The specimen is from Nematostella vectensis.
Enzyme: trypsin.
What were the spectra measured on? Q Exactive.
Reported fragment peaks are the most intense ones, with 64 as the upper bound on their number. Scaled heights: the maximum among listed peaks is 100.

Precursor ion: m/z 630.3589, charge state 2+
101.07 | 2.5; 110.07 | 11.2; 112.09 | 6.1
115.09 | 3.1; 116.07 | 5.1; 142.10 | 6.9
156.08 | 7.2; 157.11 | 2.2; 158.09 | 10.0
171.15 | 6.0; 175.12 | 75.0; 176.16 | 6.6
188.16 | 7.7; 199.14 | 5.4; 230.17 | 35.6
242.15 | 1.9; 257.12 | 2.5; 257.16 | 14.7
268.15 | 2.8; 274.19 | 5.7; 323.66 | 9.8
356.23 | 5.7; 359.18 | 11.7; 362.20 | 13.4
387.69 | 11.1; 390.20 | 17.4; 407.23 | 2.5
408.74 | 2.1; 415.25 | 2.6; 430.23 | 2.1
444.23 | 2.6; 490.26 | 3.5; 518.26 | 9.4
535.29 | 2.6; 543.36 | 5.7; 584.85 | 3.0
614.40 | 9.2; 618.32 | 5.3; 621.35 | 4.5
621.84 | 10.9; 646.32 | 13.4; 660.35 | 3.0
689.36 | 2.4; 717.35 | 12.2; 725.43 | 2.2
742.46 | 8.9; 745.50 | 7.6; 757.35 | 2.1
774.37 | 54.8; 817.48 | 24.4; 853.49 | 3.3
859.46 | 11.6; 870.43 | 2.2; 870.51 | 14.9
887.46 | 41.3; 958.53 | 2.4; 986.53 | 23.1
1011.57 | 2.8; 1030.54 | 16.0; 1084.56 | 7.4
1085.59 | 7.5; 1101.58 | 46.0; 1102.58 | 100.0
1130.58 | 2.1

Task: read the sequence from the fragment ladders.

The precursor's neutral mass is 1258.703 Da, given m/z 630.3589 and charge 2+.

y ions read from the C-terminal end; the starting point is water plus a proton (19.018):
y1 175.12: +156.10 = R
y2 274.19: +99.07 = V
y(n) 543.36: +269.17 = a mass that would fit L/I + R
y(n) 614.40: +71.04 = A
y(n) 742.46: +128.06 = Q
y(n) 870.51: +128.05 = Q
Mass difference, last y ion to MH+: 389.20 = C(+57.02) with the terminal +229.16

b ladder, read from the N-terminal end, beginning with a proton (1.007):
b1 390.20: +389.19 = C(+57.02) with the terminal +229.16
b2 518.26: +128.06 = Q
b3 646.32: +128.06 = Q
b4 717.35: +71.03 = A
b5 774.37: +57.02 = G
b6 887.46: +113.09 = L/I
b7 986.53: +99.07 = V
b8 1085.59: +99.06 = V
Delta mass, final b ion to full peptide (MH+ minus water): 156.11 = R

The matched peptide reads (tmt)-C(cam)QQAGIVVR and has a calculated mass of 1258.702 Da. The mass differences alone cannot distinguish L from I.

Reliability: 99%
Ions assigned: 175.12 [y1] | 274.19 [y2] | 543.36 [y5] | 614.40 [y6] | 742.46 [y7] | 870.51 [y8] | 390.20 [b1] | 518.26 [b2] | 646.32 [b3] | 717.35 [b4] | 774.37 [b5] | 887.46 [b6] | 986.53 [b7] | 1085.59 [b8] | 157.11 [y1-H2O] | 158.09 [y1-NH3] | 257.16 [y2-NH3] | 356.23 [y3-NH3] | 725.43 [y7-NH3] | 853.49 [y8-NH3] | 757.35 [b5-NH3] | 870.43 [b6-NH3] | 362.20 [a1] | 490.26 [a2] | 618.32 [a3] | 689.36 [a4] | 859.46 [a6] | 958.53 [a7] | 621.35 [precursor-H2O++] | 621.84 [precursor-NH3++] | 171.15 [VV-CO internal] | 199.14 [VV internal] | 242.15 [AGI internal] | 257.12 [QQ internal] | 101.07 [imm(Q)] | 112.09 [imm(R-NH3)] | 230.17 [tag ion]